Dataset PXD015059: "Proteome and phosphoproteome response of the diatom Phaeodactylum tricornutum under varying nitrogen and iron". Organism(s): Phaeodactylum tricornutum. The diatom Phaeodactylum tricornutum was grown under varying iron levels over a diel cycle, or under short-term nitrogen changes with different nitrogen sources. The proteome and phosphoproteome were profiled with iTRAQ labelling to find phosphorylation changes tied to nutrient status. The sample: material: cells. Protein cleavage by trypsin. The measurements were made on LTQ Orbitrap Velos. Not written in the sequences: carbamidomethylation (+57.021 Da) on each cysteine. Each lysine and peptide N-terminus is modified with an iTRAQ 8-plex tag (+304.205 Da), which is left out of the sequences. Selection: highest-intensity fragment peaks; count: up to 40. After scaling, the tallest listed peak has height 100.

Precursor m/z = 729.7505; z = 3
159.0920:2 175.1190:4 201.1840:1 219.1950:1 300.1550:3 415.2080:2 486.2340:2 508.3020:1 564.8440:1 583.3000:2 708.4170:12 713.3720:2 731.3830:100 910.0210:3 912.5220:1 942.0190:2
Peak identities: 175.1190: y1 +R; 912.5220: y9; 583.3000: b2 +YD; 508.3020: b3²⁺ +K; 564.8440: b4²⁺ +L; 708.4170: prec-CH4SO³⁺
Potential peptides:
* YDKLM(ox)GSAVNPVLR | 90%
Elemental formula: C83[13C]14H163N25[15N]2O27S
Calculated mass: 2186.2343 Da
Precursor error: -2.1 ppm
Matched intensity: 15%
Bond coverage: 5 of 13
Observed mass: 2186.230 Da